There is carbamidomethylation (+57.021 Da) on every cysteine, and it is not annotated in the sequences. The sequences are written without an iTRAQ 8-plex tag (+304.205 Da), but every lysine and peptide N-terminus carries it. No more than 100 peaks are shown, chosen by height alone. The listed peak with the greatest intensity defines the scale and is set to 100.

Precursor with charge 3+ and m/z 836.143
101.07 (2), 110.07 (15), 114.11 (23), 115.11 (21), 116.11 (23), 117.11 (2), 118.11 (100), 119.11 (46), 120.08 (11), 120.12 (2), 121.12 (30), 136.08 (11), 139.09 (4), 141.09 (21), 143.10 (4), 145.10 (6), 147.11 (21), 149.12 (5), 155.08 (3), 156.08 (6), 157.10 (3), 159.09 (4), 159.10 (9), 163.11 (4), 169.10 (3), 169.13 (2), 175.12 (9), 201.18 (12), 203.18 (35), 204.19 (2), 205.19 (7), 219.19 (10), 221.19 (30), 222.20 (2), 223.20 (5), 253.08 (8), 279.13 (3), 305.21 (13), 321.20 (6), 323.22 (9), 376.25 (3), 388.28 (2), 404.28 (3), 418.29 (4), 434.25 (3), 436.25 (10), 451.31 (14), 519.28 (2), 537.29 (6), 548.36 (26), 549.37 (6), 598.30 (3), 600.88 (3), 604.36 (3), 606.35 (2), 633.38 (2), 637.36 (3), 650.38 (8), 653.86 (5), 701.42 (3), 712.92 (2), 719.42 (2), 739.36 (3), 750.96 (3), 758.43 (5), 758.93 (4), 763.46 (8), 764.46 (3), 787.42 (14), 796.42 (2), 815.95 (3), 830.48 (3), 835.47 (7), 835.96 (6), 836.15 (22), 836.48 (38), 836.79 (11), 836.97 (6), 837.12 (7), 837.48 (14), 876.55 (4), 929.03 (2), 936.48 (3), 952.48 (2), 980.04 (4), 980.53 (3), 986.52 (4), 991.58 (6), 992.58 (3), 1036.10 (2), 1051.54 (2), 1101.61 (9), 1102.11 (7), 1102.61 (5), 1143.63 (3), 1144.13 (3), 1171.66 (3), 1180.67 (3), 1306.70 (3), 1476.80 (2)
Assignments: y1+ (451.31); y2+ (548.36); y5++ (600.88); y8++ (758.43); y9++ (815.95); y11++ (929.03); y13++ (1036.10); b1+ (436.25); b2+ (537.29); b3+ (650.38); b4+ (763.46); b5+ (876.55); b6+ (991.58); b9+ (1306.70); b12++ (980.04); b2-H2O+ (519.28); precursor-NH3+++ (830.48); precursor+++ (836.15); immonium Y (136.08); reporter (114.11); reporter (115.11); reporter (116.11); reporter (117.11); reporter (118.11); reporter (119.11); reporter (120.12); reporter (121.12); y2+ isotope (549.37); y8++ isotope (758.93); b4+ isotope (764.46); precursor+++ isotope (836.48); b12++ isotope (980.53); b6+ isotope (992.58)
Shortlist:
* MTILIDGEEYGKPK (confidence 99%)
Calculated mass: 2505.4281 Da
Matched intensity: 51%
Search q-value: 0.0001
Precursor neutral mass: 2505.407 Da
Cleavage: one end was not made by the enzyme

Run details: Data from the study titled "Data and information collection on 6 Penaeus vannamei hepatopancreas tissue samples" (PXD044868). Source organism: Penaeus vannamei. Sample details: material: hepatopancreas; treatment: white spot syndrome virus infection; time: 12 h post infection. The digestion used trypsin. The spectra were recorded on Q Exactive HF.